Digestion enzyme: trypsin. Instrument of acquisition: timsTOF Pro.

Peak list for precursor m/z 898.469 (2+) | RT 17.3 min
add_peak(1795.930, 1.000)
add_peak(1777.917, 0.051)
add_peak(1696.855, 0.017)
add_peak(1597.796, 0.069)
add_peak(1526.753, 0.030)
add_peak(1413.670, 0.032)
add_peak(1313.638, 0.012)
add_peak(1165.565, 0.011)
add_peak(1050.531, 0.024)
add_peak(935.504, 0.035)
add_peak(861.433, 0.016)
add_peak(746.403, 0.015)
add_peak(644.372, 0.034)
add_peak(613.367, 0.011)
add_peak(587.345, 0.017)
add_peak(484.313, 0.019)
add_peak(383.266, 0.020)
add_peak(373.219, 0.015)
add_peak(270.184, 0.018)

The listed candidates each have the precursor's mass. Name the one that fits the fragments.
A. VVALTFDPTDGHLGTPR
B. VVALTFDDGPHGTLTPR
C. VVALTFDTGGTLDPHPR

B, VVALTFDDGPHGTLTPR. Matching the b and y ions to the spectrum gives 11 for A, 15 for B and 10 for C.

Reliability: very strong, 99%
Explained peaks: 373.219 (y3), 587.345 (y5), 644.372 (y6), 935.504 (y9), 1050.531 (y10), 1165.565 (y11), 1413.670 (y13), 1526.753 (y14), 1597.796 (y15), 1696.855 (y16), 270.184 (b3), 383.266 (b4), 484.313 (b5), 746.403 (b7), 861.433 (b8), 613.367 (b6-H2O), 1795.930 (prec)